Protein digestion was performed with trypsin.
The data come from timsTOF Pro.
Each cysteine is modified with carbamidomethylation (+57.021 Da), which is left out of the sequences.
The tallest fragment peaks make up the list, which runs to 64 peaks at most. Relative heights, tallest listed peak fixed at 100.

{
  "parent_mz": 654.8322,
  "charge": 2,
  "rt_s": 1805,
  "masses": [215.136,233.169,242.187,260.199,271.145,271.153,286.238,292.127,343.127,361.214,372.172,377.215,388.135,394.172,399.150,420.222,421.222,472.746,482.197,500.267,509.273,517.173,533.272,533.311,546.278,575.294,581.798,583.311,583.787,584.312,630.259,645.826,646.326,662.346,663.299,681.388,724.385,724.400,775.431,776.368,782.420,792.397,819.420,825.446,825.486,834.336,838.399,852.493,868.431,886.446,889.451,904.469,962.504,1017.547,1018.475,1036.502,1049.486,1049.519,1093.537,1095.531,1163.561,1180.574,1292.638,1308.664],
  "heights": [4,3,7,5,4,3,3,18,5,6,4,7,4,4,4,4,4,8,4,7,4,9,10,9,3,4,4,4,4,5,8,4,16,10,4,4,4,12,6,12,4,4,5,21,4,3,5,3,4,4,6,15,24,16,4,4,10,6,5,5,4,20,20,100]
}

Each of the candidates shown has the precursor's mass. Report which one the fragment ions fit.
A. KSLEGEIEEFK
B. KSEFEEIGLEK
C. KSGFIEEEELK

(C)

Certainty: near certain, 99%
Fragment assignments: 1308.664 (precursor); 1180.574 (y10); 292.127 (internal-SGF); 646.326 (precursor-NH3^2); 776.368 (y6); 1049.486 (b9); 662.346 (b6); 533.311 (b5); 242.187 (y2-H2O); 500.267 (y4-H2O); 889.451 (y7); 260.199 (y2); 1093.537 (y9); 1163.561 (y10-NH3); 388.135 (internal-EEE); 1036.502 (y8); 420.222 (b4); 645.826 (precursor-H2O^2)